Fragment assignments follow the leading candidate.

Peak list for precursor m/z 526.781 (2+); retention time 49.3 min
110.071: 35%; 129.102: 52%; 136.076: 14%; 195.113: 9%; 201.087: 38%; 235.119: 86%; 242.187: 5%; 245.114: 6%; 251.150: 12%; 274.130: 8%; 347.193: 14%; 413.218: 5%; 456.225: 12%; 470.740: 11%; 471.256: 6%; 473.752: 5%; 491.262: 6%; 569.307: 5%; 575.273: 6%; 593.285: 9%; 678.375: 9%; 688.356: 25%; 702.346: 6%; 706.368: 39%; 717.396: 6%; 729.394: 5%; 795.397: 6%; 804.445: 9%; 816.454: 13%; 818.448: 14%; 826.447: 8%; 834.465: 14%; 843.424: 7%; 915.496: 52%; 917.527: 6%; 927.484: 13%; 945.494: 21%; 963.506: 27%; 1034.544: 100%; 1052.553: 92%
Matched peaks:
p 1052.55
b2 235.12
y8 915.50
b6 706.37
y2-H2O 201.09
imm(H) 110.07
b8 963.51
b6-H2O 688.36
b8-H2O 945.49
y7 818.45
b7 834.47
y3 347.19
b7-H2O 816.45
internal PTWA 456.23
b5 593.29
a6 678.38
b5-H2O 575.27
y6 717.40
internal PTWAL 569.31
internal LK 242.19
Potential peptides: {"HPTWALKEA": "99%"}
Modifications: none
Formula: C49H73N13O13
Theoretical neutral mass: 1051.5451 Da
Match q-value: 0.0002
Stretches of unproven order: W4-A5

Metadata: Sampled organism(s): Homo sapiens. Experimental condition: material: primary tumor tissue (large intestine); clinical group: mucinous adenocarcinoma; extract: HLA class I peptides (W6/32 immunoprecipitation). Digestion: none; peptides measured without protease treatment. Instrument = Orbitrap Ascend.